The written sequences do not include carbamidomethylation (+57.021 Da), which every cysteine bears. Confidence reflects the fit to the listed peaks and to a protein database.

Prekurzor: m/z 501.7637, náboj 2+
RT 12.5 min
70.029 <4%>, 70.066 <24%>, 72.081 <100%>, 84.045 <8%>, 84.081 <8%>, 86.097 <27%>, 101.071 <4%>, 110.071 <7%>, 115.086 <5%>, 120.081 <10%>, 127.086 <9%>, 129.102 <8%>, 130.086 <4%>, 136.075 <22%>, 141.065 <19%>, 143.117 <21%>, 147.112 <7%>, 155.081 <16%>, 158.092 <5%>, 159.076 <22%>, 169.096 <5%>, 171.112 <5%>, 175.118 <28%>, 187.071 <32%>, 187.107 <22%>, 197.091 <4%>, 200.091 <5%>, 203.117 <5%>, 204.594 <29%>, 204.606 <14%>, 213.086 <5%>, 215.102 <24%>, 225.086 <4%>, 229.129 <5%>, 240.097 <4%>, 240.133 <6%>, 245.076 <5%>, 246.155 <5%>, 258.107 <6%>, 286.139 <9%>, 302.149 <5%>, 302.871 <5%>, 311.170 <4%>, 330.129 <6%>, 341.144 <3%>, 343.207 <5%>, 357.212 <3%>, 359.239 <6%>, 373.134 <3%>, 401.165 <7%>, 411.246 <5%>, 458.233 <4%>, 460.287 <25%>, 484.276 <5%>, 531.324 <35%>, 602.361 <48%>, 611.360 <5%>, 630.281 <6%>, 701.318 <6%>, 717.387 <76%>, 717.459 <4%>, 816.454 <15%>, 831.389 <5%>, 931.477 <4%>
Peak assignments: {"175.118": "y(1) +R", "246.155": "y(2) +A", "359.239": "y(3) +L", "460.287": "y(4) +T", "531.324": "y(5) +A", "602.361": "y(6) +A", "717.387": "y(7) +D", "816.454": "y(8) +V", "931.477": "y(9) +D", "187.071": "b(2) +AD", "286.139": "b(3) +V", "401.165": "b(4) +D", "158.092": "y(1)-17", "229.129": "y(2)-17", "159.076": "a(2)", "187.107": "DV-28 internal", "215.102": "DV internal", "258.107": "DAA internal", "330.129": "DVD internal", "357.212": "AATL internal", "72.081": "V immonium", "86.097": "L/I immonium"}
Rank 1: ADVDAATLAR 0.99
Modified residues: none
Formula: C41H71N13O16
Theoretical neutral mass: 1001.5142 Da
Error: -1.3 ppm
Explained intensity: 61%
Cleavages seen: 9 of 9
Taxon: Mus musculus
Measured neutral mass: 1001.513 Da

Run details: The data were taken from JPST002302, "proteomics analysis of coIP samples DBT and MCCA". Sample organism: Mus musculus. Recorded for this sample: genotype: wild type; treatment: IgG control pull-down. Proteins were proteolysed with trypsin. Fragmentation was carried out by HCD, with Q Exactive as the instrument.